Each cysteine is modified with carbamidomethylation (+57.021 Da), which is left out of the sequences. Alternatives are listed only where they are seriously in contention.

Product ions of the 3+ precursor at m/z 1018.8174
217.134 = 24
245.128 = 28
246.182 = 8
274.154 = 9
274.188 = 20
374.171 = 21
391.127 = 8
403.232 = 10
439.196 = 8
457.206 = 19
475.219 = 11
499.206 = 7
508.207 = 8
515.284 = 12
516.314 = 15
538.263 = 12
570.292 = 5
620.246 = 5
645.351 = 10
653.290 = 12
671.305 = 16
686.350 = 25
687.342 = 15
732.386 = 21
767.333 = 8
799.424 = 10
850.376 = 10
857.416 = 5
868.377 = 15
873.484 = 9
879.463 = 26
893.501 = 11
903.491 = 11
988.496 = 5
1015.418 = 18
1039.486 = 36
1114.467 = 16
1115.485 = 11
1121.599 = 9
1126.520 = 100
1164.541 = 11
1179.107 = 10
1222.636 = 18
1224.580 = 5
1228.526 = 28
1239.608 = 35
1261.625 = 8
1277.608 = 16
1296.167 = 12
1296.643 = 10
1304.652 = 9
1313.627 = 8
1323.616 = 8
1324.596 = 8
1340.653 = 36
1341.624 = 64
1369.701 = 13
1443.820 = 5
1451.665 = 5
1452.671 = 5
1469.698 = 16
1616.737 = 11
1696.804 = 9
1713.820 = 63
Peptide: TAEHVDNTM(ox)VNLPFETLSCFSEIEVR (strong, 90%)
Mods: oxidation on M9 | Formula: C131H204N34O46S2 | Theoretical neutral mass: 3053.4110 Da | Protein match: Uncharacterized protein (DPMN_115292, A0A9D4KM63) | Neutral mass: 3053.430 Da
Fragment matches:
internal PF-CO	217.134
internal PF	245.128
y2	274.188
internal PFE	374.171
y3	403.232
b4	439.196
internal PFET	475.219
b9-H2O(2+)	499.206
b9(2+)	508.207
y4	516.314
b5	538.263
y5	645.351
b6	653.290
b12(2+)	671.305
y6	732.386
b7	767.333
b8-H2O	850.376
y14(2+)	857.416
b8	868.377
y7	879.463
b9	1015.418
y8	1039.486
b10	1114.467
y9	1126.520
b11	1228.526
y10	1239.608
b12-CH4SO	1277.608
b12-H2O	1323.616
b12-NH3	1324.596
y11	1340.653
b12	1341.624
y12-H2O	1451.665
y12-NH3	1452.671
y12	1469.698
y14-NH3	1696.804
y14	1713.820

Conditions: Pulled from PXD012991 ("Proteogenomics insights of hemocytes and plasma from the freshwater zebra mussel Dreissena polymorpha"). Sample organism: Dreissena polymorpha. Protease: trypsin. These spectra were measured on Q Exactive.